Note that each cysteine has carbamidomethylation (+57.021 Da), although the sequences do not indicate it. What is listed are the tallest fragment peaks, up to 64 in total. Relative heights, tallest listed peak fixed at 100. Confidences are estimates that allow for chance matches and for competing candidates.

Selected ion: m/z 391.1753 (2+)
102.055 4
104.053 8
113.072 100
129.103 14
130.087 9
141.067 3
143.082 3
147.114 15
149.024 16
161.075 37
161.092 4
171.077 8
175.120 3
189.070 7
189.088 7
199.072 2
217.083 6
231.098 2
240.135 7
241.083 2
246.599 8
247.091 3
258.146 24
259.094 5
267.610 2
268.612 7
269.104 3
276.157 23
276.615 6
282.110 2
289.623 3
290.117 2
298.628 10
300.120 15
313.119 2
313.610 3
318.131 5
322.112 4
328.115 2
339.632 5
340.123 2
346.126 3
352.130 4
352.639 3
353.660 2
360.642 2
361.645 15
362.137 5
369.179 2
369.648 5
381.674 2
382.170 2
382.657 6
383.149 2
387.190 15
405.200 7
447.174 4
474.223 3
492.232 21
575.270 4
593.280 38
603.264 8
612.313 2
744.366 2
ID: GMTSEEK
Match confidence: 0.98
Close rivals: none close
Elemental formula: C30H52N8O14S
Matched intensity: 55%
Backbone bonds with an ion: 5 of 6
Source protein: Periostin (POSTN, Q15063)
Organism: Homo sapiens
Observed mass: 780.336 Da
Order not shown by the fragments: G1-M2
Peak assignments: 147.114 y1 +K, 276.157 y2 +E, 405.200 y3 +E, 492.232 y4 +S, 593.280 y5 +T, 189.070 b2 +GM, 290.117 b3 +T, 129.103 y1-18, 130.087 y1-17, 258.146 y2-18, 387.190 y3-18, 474.223 y4-18, 575.270 y5-18, 353.660 y6-18^2, 161.075 a2, 382.170 precursor-18^2, 161.092 internal-TS-28, 171.077 internal-TS-18, 189.088 internal-TS, 199.072 internal-SE-18, 217.083 internal-SE, 231.098 internal-EE-28, 241.083 internal-EE-18, 259.094 internal-EE, 300.120 internal-TSE-18, 318.131 internal-TSE, 328.115 internal-SEE-18, 346.126 internal-SEE, 447.174 internal-TSEE, 102.055 E immonium, 104.053 M immonium

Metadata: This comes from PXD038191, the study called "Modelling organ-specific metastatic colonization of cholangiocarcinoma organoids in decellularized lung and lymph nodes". Source species: Homo sapiens. Recorded for this sample: material: decellularized lung tissue. Protease: trypsin. The instrument was Orbitrap Fusion Lumos, and the fragmentation method was HCD.